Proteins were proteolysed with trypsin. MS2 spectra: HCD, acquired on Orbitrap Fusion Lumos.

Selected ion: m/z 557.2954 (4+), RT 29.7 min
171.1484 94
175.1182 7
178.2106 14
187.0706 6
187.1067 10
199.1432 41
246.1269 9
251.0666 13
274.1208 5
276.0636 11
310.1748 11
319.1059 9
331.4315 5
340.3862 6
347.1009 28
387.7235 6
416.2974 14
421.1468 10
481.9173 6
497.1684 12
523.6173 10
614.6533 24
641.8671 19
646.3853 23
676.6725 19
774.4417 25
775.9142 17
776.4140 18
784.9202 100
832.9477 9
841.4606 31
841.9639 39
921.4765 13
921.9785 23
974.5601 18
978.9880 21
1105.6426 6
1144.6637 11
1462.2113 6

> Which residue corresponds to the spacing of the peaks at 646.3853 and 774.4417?
That is a gap of 128.0564, so it matches glutamine (Q) (residue mass 128.0586).

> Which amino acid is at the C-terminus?
Lysine, written K.

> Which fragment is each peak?
416.2974 → y3
646.3853 → y5
774.4417 → y6
387.7235 → y6²⁺
974.5601 → y8
1144.6637 → y10
784.9202 → y14²⁺
523.6173 → y14³⁺
841.4606 → y15²⁺
921.4765 → y16²⁺
614.6533 → y16³⁺
978.9880 → y17²⁺
676.6725 → y18³⁺
199.1432 → b2
775.9142 → y14-H2O²⁺
776.4140 → y14-NH3²⁺
832.9477 → y15-NH3²⁺
171.1484 → a2
187.0706 → AD internal
246.1269 → C(+57.02)L-CO internal
274.1208 → C(+57.02)L internal
276.0636 → DC(+57.02) internal
347.1009 → ADC(+57.02) internal
841.9639 → y15²⁺ 13C
921.9785 → y16²⁺ 13C

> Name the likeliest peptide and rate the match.
VVADC(+57.02)LGETHGLTVQTEIRK (99%)

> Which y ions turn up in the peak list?
y3, y5, y6, y8, y10, y14, y15, y16, y17 and y18.

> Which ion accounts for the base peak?
At m/z 784.9202 the ion is y14²⁺, which denotes the last 14 residues (GETHGLTVQTEIRK), charge 2+.

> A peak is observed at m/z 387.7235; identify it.
You are looking at y6²⁺ at m/z 387.7235, which corresponds to the last 6 residues (QTEIRK), charge 2+.

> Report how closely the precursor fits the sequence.
From the calculated m/z, 557.2941, an error of +2.3 ppm follows.